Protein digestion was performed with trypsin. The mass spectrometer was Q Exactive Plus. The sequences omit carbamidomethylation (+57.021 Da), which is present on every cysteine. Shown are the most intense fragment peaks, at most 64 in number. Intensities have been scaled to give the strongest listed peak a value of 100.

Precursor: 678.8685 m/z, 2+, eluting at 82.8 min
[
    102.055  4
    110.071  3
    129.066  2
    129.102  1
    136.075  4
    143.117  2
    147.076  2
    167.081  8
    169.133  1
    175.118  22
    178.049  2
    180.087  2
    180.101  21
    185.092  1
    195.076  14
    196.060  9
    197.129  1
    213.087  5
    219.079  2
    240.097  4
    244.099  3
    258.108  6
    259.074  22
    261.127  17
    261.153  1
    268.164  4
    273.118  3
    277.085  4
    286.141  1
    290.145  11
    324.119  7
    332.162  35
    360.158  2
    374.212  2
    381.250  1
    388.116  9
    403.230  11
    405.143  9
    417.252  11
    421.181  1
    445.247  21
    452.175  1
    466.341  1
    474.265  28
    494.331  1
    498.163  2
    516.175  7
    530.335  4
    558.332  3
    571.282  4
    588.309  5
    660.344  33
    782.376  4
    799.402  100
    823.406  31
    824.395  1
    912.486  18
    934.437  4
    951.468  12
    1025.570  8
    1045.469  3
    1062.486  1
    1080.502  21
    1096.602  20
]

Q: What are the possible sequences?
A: LM(ox)ALIPNPSTQR [secure]

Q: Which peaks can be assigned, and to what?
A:
mz,ion
167.08,PS-18 internal
175.12,y1
185.09,PS internal
197.13,b2-64
219.08,M(ox)A internal
261.13,b2
268.16,b3-64
286.14,PST internal
332.16,b3
381.25,b4-64
417.25,a4
445.25,b4
494.33,b5-64
530.34,a5
558.33,b5
571.28,y5-17
588.31,y5
782.38,y7-17
799.40,y7
912.49,y8
1025.57,y9
1096.60,y10

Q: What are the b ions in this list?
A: b2, b3, b4 and b5.

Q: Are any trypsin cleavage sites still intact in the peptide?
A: Zero missed sites.